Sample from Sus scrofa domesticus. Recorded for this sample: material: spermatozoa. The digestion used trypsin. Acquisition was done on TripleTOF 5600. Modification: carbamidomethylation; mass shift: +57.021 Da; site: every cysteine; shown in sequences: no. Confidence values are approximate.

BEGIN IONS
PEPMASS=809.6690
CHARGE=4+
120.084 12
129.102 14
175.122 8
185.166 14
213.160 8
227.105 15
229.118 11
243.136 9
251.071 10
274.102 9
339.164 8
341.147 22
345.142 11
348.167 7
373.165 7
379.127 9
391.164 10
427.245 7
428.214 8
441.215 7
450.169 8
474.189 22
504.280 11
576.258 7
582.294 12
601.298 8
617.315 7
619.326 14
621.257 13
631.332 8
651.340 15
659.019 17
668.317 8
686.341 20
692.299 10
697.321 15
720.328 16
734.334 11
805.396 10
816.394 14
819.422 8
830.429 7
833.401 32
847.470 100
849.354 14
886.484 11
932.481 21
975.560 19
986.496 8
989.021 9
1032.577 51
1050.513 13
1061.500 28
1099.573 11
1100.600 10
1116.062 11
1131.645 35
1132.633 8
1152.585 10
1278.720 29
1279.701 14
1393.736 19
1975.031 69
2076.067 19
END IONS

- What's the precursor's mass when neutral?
  Subtract 1.00728 from the m/z and multiply the result by 4: 3234.647 Da.

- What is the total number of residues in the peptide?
  The peptide is 29 residues long.

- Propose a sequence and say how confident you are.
  #1 IVSGEAEFVEVTPENLQDFVGKPVFTVER - 0.99

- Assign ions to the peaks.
  y1+	175.122
y4+	504.280
y5+	651.340
y7+	847.470
y8+	975.560
y9+	1032.577
y10+	1131.645
y11+	1278.720
y12+	1393.736
y17+	1975.031
y17+++	659.019
y18+	2076.067
y20++	1152.585
b2+	213.160
b7+	686.341
b8+	833.401
b9+	932.481
b10+	1061.500
y7-NH3+	830.429
b7-H2O+	668.317
a2+	185.166
precursor-NH3++++	805.396
int(VE)	229.118
int(SGE)	274.102
int(PEN)	341.147
int(SGEA)	345.142
int(QDF)	391.164
immonium F	120.084

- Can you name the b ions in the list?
  b2, b7, b8, b9 and b10.